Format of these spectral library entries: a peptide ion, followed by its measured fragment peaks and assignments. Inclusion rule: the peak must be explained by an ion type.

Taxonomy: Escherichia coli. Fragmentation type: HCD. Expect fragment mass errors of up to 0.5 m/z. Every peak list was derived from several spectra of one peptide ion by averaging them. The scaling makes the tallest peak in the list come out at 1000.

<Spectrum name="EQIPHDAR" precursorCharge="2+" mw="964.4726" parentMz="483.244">
<Mz>175.1 240.1 246.1 249.7 258.0 298.2 353.2 361.2 451.1 474.2 498.3 595.3 596.3 708.4</Mz>
<height>43 273 324 125 353 308 34 73 68 80 96 1000 145 179</height>
<annotation>"y1" "b2-H2O" "y2" "y4++" "b2" "y5++" "b3-H2O" "y3" "b4-NH3" "p-H2O++" "y4" "y5" "y5 13C" "y6"</annotation>
</Spectrum>
Assignment confidence: 99%

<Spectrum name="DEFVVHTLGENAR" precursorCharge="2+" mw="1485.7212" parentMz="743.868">
<Mz>217.1 245.1 360.3 392.2 393.2 440.3 449.3 489.9 491.2 492.3 498.9 539.4 546.3 548.3 622.2 659.4 660.5 686.6 727.4 735.2 760.5 761.5 828.3 879.5 880.4 897.5 898.5 978.5 996.5 997.5 998.5 1095.6 1096.6 1242.6</Mz>
<height>84 364 62 639 64 224 325 117 357 51 115 61 185 112 56 245 86 69 90 231 563 151 69 85 94 1000 317 75 649 199 66 173 59 76</height>
<annotation>"a2" "b2" "y3" "b3" "b3 13C" "y8-H2O++" "y8++" "y9-H2O++" "b4" "b4 13C" "y9++" "y10-H2O++" "y5" "y10++" "y11++" "y6" "y6 13C" "y12++" "b6" "p-H2O++" "y7" "y7 13C" "b7" "y8-H2O" "y8-NH3" "y8" "y8 13C" "y9-H2O" "y9" "y9 13C" "b9" "y10" "y10 13C" "y11"</annotation>
</Spectrum>
Assignment confidence: 99%